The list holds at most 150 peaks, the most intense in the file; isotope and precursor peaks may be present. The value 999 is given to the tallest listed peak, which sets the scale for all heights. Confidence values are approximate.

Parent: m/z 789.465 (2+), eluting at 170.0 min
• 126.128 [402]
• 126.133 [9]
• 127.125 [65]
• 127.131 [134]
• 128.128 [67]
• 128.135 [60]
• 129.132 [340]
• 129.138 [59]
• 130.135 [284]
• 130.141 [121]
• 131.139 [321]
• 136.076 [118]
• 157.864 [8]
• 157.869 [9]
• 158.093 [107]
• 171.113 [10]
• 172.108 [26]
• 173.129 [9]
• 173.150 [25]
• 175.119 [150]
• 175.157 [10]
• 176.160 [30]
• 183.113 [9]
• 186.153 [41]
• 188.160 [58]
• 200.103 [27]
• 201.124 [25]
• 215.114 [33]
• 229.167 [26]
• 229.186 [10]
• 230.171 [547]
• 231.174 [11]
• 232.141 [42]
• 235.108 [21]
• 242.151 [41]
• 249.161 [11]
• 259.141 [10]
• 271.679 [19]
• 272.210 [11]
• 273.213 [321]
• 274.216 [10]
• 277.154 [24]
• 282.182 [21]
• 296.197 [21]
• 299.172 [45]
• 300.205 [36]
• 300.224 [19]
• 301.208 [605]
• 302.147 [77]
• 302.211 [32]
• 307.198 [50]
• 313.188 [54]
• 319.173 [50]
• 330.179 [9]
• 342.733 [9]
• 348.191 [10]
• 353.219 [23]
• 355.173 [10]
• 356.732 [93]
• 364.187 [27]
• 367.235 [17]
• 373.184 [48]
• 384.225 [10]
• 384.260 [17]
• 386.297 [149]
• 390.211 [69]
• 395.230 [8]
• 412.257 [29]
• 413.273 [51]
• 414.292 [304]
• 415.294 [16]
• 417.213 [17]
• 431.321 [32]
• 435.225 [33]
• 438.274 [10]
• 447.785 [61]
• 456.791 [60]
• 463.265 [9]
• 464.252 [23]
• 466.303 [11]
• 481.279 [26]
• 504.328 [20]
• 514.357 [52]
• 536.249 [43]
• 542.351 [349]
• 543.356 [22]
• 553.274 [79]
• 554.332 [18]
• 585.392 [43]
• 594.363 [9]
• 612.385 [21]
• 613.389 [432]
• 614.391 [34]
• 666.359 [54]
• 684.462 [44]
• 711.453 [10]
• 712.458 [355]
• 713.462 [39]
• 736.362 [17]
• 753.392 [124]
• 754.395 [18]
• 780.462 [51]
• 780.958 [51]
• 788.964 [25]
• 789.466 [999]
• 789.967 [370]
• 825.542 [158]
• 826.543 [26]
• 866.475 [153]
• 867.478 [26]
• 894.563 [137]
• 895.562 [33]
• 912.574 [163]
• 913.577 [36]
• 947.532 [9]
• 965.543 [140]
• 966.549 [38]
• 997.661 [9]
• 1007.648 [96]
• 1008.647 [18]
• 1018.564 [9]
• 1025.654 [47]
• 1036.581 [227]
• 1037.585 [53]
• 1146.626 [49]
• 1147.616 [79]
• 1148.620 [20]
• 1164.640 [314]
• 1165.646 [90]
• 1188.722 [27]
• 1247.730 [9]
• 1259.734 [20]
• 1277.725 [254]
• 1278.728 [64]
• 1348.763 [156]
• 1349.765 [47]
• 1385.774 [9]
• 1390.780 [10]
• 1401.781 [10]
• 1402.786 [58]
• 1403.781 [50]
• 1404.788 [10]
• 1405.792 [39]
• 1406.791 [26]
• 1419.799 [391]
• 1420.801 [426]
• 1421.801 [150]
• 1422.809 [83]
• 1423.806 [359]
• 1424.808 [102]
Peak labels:
m/z 175.119: y1 +R
m/z 232.141: y2 +G
m/z 319.173: y3 +S
m/z 390.211: y4 +A
m/z 553.274: y5 +Y
m/z 666.359: y6 +L
m/z 753.392: y7 +S
m/z 866.475: y8 +L
m/z 965.543: y9 +V
m/z 1036.581: y10 +A
m/z 1164.640: y11 +Q
m/z 1277.725: y12 +I
m/z 301.208: b1 +(+229.16)-A
m/z 414.292: b2 +I
m/z 542.351: b3 +Q
m/z 613.389: b4 +A
m/z 712.458: b5 +V
m/z 825.542: b6 +L
m/z 912.574: b7 +S
m/z 1025.654: b8 +L
m/z 1188.722: b9 +Y
m/z 158.093: y1-NH3
m/z 215.114: y2-NH3
m/z 302.147: y3-NH3
m/z 373.184: y4-NH3
m/z 536.249: y5-NH3
m/z 736.362: y7-NH3
m/z 947.532: y9-H2O
m/z 1018.564: y10-H2O
m/z 1146.626: y11-H2O
m/z 1147.616: y11-NH3
m/z 894.563: b7-H2O
m/z 1007.648: b8-H2O
m/z 273.213: a1
m/z 386.297: a2
m/z 514.357: a3
m/z 585.392: a4
m/z 684.462: a5
m/z 997.661: a8
m/z 780.462: p-H2O(2+)
m/z 789.466: p(2+)
m/z 171.113: int(AV)
m/z 172.108: int(QA-CO)
m/z 173.129: int(LS-CO)
m/z 183.113: int(LS-H2O)
m/z 200.103: int(QA)
m/z 201.124: int(LS)
m/z 235.108: int(YA)
m/z 242.151: int(IQ)
m/z 249.161: int(LY-CO)
m/z 277.154: int(LY)
m/z 299.172: int(QAV)
m/z 313.188: int(IQA)
m/z 348.191: int(LYA)
m/z 364.187: int(SLY)
m/z 412.257: int(IQAV)
m/z 435.225: int(SLYA)
m/z 136.076: immonium Y
m/z 230.171: cleaved tag
m/z 126.128: reporter
m/z 126.133: reporter
m/z 127.125: reporter
m/z 127.131: reporter
m/z 128.128: reporter
m/z 128.135: reporter
m/z 129.132: reporter
m/z 129.138: reporter
m/z 130.135: reporter
m/z 130.141: reporter
m/z 131.139: reporter
m/z 231.174: cleaved tag M+1
m/z 274.216: a1 M+1
m/z 302.211: b1 M+1
m/z 415.294: b2 M+1
m/z 543.356: b3 M+1
m/z 614.391: b4 M+1
m/z 713.462: b5 M+1
m/z 754.395: y7 M+1
m/z 780.958: p-H2O(2+) M+1
m/z 789.967: p(2+) M+1
m/z 826.543: b6 M+1
m/z 867.478: y8 M+1
m/z 895.562: b7-H2O M+1
m/z 913.577: b7 M+1
m/z 966.549: y9 M+1
m/z 1008.647: b8-H2O M+1
m/z 1037.585: y10 M+1
m/z 1148.620: y11-NH3 M+1
m/z 1165.646: y11 M+1
m/z 1278.728: y12 M+1
Call: (+229.16)-AIQAVLSLYASGR, probability 99%
Observed mass: 1576.915 Da
Order not fixed by the main ion series: none

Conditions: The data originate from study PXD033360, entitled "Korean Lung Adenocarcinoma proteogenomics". The biological source of the sample is Homo sapiens. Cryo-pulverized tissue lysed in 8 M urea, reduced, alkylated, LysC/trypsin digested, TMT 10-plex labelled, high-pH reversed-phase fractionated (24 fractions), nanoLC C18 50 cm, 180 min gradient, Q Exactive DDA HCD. Conditions of this sample: material: lung tissue; clinical group: never-smoker lung adenocarcinoma without EGFR or ALK alteration; extract: tryptic peptides, high-pH reversed-phase fraction, global proteome; fraction: 10. Enzyme used for proteolysis: trypsin. Precursors were fragmented using HCD; instrument: Q Exactive.